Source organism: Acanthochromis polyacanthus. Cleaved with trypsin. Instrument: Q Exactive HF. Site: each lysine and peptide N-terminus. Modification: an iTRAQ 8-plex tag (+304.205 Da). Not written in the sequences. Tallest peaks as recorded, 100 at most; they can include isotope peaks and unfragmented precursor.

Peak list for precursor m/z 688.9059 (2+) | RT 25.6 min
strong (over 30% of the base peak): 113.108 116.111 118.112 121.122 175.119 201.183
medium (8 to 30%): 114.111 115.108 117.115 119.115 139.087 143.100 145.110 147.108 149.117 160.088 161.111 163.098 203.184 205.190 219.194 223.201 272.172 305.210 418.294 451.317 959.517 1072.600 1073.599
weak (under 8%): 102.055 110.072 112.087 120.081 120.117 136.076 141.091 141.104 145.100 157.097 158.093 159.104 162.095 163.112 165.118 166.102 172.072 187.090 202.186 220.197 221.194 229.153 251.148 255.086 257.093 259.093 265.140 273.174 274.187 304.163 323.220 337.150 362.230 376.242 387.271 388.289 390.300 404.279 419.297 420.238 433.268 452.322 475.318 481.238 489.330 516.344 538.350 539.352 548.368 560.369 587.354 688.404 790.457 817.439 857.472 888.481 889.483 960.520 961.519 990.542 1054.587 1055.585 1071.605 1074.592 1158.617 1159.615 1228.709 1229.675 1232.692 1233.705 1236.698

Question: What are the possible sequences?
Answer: LAATEAELVR (confident, 99%)

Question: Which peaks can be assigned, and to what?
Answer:
175.119	y1
274.187	y2
387.271	y3
587.354	y5
817.439	y7
888.481	y8
959.517	y9
418.294	b1
489.330	b2
560.369	b3
790.457	b5
990.542	b7
158.093	y1-NH3
390.300	a1
102.055	immonium E
112.087	immonium R-NH3
113.108	reporter ion
114.111	reporter ion
115.108	reporter ion
116.111	reporter ion
117.115	reporter ion
118.112	reporter ion
119.115	reporter ion
120.117	reporter ion
121.122	reporter ion
419.297	b1 iso1
889.483	y8 iso1
960.520	y9 iso1
961.519	y9 iso2

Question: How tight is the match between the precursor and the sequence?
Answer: Calc. m/z 688.9062, error -0.4 ppm.